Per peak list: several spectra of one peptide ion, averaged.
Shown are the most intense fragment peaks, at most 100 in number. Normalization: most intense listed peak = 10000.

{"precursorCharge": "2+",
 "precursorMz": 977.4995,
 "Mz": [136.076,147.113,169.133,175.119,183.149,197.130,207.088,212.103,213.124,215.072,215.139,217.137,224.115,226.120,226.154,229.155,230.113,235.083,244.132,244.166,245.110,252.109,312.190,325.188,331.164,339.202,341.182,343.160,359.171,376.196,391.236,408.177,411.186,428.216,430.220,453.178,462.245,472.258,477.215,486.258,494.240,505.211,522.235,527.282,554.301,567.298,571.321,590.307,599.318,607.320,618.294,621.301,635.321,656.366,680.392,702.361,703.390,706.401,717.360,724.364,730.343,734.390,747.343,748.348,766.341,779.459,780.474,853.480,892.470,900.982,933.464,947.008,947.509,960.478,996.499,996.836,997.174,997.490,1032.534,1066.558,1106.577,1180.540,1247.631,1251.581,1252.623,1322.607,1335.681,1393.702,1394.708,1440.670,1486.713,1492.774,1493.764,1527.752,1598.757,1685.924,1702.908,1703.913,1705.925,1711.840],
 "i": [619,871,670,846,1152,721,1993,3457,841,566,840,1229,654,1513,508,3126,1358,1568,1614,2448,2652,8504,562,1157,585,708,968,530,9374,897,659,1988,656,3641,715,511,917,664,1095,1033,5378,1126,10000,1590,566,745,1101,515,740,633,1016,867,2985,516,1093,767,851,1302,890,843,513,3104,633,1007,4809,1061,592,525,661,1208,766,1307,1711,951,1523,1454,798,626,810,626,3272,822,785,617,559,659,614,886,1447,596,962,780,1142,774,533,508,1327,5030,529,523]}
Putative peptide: HNPIVFDVVN[Deamidated]DSTGTLPK - 0.90
Theoretical neutral mass: 1952.9844 Da | Matched intensity: 18% | Bonds covered: 8 of 17
Peak labels:
252.109	b2+
244.166	y2+
235.083	b2-NH3+
1394.708	y13+ 13C
1702.908	y16+
1493.764	y14+ 13C
462.245	b4+
1393.702	y13+
147.113	y1+
703.390	y7+
1032.534	y10+
1492.774	y14+
933.464	y9+
599.318	y6-NH3+
224.115	a2+
1251.581	b11+
331.164	b3-H2O+
1685.924	y16-NH3+
226.154	y2-H2O+

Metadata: Sample organism: Escherichia coli. How were the ions fragmented? By HCD.